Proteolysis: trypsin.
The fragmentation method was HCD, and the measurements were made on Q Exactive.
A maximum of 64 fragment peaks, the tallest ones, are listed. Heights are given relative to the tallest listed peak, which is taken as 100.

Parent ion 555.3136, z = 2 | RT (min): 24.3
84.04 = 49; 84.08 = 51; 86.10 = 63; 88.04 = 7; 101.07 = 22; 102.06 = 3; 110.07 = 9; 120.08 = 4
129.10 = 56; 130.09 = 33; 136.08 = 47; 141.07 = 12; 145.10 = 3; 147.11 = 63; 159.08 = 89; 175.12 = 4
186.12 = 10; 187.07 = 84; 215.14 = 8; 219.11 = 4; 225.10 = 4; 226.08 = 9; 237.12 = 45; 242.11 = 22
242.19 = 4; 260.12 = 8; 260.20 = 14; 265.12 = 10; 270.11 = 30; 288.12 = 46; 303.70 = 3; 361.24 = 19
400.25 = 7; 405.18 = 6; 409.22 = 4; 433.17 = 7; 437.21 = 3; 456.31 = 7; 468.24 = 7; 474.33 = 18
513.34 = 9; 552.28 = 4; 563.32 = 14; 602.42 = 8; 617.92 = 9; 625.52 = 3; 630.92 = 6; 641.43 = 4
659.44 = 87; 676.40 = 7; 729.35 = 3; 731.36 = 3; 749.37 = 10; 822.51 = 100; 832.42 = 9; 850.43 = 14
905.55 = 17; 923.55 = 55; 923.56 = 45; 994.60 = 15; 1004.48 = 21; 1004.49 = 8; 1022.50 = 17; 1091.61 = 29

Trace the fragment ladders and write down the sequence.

The neutral mass of the precursor (m/z 555.3136, 2+) is 1108.613 Da.

We read the y series from the C-terminus, starting from water plus a proton (19.018):
y1 147.11: +128.09 = K
y2 260.20: +113.09 = L/I
y3 361.24: +101.04 = T
y4 474.33: +113.09 = L/I
y5 602.42: +128.09 = K
y6 659.44: +57.02 = G
y7 822.51: +163.07 = Y
y8 923.56: +101.05 = T
y9 994.60: +71.04 = A
The last y ion falls 115.02 short of MH+, which corresponds to D

Beginning at a proton (1.007), read the b ions from the N-terminus:
b? 187.07: +186.06 = tentatively W, or A + D, or E + G, order unknown
b? 288.12: +101.05 = T
b? 749.37: +461.25 = a gap, not read here
b? 850.43: +101.06 = T
Taking water and the last b ion from MH+ leaves 241.18 = tentatively K + L/I, order unknown

DATYGKLTLK is the matched peptide, and its calculated mass is 1108.613 Da. The mass differences alone cannot distinguish L from I.

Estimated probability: 0.99
Peak assignments:
84.08  Imm-K-NH3
86.10  Imm-L/I
88.04  a1
129.10  y1-H2O
130.09  y1-NH3
136.08  Imm-Y
147.11  y1
159.08  a2
186.12  int(GK)
187.07  b2
215.14  int(LT)
237.12  int(TY-CO)
242.19  y2-H2O
260.12  a3
260.20  y2
265.12  int(TY)
270.11  b3-H2O
288.12  b3
361.24  y3
400.25  int(GKLT)
433.17  b4-H2O
456.31  y4-H2O
474.33  y4
602.42  y5
641.43  y6-H2O
659.44  y6
731.36  b7-H2O
749.37  b7
822.51  y7
832.42  b8-H2O
850.43  b8
905.55  y8-H2O
923.56  y8
994.60  y9